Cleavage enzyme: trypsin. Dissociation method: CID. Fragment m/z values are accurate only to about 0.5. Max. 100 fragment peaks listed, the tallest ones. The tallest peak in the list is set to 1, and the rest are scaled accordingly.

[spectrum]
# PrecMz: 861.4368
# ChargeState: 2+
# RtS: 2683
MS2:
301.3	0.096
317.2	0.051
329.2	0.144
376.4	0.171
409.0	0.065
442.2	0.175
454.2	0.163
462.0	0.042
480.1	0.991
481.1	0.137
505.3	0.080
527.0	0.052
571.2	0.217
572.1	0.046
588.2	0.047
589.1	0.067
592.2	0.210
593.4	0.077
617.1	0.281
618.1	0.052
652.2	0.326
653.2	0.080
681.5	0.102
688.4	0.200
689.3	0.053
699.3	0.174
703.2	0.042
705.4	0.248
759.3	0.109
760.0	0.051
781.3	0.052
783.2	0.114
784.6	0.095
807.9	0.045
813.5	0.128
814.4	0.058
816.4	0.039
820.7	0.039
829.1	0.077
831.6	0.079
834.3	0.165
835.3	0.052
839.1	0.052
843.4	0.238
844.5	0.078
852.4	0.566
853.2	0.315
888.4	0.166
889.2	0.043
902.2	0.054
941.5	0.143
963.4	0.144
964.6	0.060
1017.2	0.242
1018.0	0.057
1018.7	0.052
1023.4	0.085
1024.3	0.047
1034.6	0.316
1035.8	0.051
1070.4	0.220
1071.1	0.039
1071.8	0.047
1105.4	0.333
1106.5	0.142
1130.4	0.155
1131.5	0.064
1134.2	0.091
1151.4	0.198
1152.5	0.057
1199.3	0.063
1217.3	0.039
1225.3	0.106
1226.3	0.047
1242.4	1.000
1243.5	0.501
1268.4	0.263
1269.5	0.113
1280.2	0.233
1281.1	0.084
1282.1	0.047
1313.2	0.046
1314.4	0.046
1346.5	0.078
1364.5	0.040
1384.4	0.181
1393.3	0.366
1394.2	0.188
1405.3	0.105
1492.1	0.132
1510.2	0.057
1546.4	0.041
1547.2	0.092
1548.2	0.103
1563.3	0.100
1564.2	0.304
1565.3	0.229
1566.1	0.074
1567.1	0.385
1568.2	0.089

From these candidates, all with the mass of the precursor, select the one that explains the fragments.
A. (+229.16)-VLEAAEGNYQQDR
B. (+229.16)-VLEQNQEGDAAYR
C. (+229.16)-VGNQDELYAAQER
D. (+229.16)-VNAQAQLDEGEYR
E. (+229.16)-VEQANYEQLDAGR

Chosen: B ((+229.16)-VLEQNQEGDAAYR). The b and y ions that match come to 8 for A, 19 for B, 3 for C, 6 for D and 3 for E.

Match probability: 0.99
Annotated peaks: 409.0 -> y3, 480.1 -> y4, 652.2 -> y6, 781.3 -> y7, 1023.4 -> y9, 1151.4 -> y10, 1280.2 -> y11, 1393.3 -> y12, 329.2 -> b1, 442.2 -> b2, 571.2 -> b3, 699.3 -> b4, 813.5 -> b5, 941.5 -> b6, 1070.4 -> b7, 1242.4 -> b9, 1384.4 -> b11, 1134.2 -> y10-NH3, 1225.3 -> b9-NH3, 301.3 -> a1, 852.4 -> parent-H2O++, 481.1 -> y4 M+1, 572.1 -> b3 M+1, 653.2 -> y6 M+1, 814.4 -> b5 M+1, 1024.3 -> y9 M+1, 1152.5 -> y10 M+1, 1226.3 -> b9-NH3 M+1, 1243.5 -> b9 M+1, 1281.1 -> y11 M+1, 1394.2 -> y12 M+1